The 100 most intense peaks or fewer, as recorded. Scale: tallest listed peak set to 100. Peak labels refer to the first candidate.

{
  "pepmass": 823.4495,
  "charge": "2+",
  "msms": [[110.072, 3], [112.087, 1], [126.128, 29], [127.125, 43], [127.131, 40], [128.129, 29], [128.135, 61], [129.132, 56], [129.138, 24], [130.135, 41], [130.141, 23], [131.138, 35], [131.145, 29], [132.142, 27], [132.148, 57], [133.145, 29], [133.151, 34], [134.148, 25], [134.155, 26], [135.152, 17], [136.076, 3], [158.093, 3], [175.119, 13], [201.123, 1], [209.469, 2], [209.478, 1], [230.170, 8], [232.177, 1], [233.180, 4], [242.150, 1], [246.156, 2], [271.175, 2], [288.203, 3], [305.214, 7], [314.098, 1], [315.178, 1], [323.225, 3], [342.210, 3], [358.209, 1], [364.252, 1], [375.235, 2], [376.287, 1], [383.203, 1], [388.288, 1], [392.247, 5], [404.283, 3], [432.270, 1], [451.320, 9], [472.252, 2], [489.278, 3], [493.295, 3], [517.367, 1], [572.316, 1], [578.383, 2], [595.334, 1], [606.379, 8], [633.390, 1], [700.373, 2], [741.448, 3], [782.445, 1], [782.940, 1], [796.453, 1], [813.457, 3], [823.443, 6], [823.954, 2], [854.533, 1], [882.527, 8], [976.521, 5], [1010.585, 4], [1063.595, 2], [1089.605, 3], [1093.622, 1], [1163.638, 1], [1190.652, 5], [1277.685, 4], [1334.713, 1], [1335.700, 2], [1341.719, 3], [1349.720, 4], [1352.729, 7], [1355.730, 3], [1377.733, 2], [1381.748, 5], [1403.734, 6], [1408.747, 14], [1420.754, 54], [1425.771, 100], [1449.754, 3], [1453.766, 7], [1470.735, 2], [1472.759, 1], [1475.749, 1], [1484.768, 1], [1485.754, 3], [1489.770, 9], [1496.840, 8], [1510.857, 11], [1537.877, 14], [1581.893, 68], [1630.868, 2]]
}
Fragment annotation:
y1: 175.119
y2: 288.203
y3: 375.235
b3: 633.390
b4: 796.453
y1-NH3: 158.093
y2-NH3: 271.175
y3-NH3: 358.209
y10-CH4SO: 1163.638
b10-H2O: 1453.766
imm. R-NH3: 112.087
imm. Y: 136.076
tag ion: 305.214
reporter: 126.128
reporter: 127.125
reporter: 127.131
reporter: 128.129
reporter: 128.135
reporter: 129.132
reporter: 129.138
reporter: 130.135
reporter: 130.141
reporter: 131.138
reporter: 131.145
reporter: 132.142
reporter: 132.148
reporter: 133.145
reporter: 133.151
reporter: 134.148
reporter: 134.155
reporter: 135.152
Likeliest peptide: [+304.2071]-NTLYLQM[+15.9949]SSLR - 0.90
Modified residues: a TMTpro tag on the N-terminus and oxidation on M7; Molecular formula: C65[13C]7H121N17[15N]2O22S; Mass error: +0.9 ppm; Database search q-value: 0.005; Taxon: Homo sapiens; Precursor neutral mass: 1644.884 Da; Order taken from the database: N1-L3, L5-S8

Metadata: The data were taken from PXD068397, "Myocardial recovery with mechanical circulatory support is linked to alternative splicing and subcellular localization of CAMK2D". Taxon: Homo sapiens. Enzyme: trypsin. Instrument | Q Exactive HF-X. Where isotope peaks gave a fragment's charge, it was converted to its singly charged m/z.